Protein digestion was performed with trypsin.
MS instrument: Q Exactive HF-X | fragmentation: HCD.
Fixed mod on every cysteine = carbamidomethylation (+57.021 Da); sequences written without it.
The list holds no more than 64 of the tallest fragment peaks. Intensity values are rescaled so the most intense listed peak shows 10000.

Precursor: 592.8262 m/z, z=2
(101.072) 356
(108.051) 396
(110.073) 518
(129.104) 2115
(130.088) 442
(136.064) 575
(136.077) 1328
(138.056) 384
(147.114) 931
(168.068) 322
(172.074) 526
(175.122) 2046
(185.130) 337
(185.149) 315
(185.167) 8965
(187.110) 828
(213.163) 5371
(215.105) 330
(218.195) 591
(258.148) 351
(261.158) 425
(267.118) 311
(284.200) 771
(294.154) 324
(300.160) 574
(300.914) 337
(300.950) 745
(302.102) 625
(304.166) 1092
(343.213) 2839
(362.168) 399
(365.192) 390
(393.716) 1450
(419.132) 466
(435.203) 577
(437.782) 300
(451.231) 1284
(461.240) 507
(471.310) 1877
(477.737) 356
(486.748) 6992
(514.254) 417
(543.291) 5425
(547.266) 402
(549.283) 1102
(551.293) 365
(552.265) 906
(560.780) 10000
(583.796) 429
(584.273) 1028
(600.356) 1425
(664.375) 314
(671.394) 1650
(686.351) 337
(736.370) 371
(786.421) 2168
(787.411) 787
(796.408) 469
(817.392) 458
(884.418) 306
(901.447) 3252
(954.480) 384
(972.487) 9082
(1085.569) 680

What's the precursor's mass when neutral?
A neutral mass of 1183.638 Da follows from (m/z − 1.00728) × 2.

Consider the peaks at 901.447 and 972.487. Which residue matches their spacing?
It works out to 71.040, which fits alanine (A) (residue mass 71.037).

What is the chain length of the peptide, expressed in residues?
The peptide is 11 residues long.

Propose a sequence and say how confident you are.
VLADDAEKPAR, probability 0.99

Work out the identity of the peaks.
y9 (972.487); a2 (185.167); y9^2 (486.748); y10^2 (543.291); b2 (213.163); y8 (901.447); y3 (343.213); y7 (786.421); y1 (175.122); y4 (471.310); y6 (671.394); y7^2 (393.716); y5 (600.356); y8^2 (451.231); b3 (284.200); y10 (1085.569); int ADD (302.102); int LAD (300.160); b9-18^2 (461.240); b5 (514.254); y9-18 (954.480); y9-18^2 (477.737); int EK (258.148); int LA (185.130); y8-17 (884.418)

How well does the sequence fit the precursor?
A theoretical m/z of 592.8171 puts the error at +15.3 ppm.

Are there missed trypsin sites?
There are none.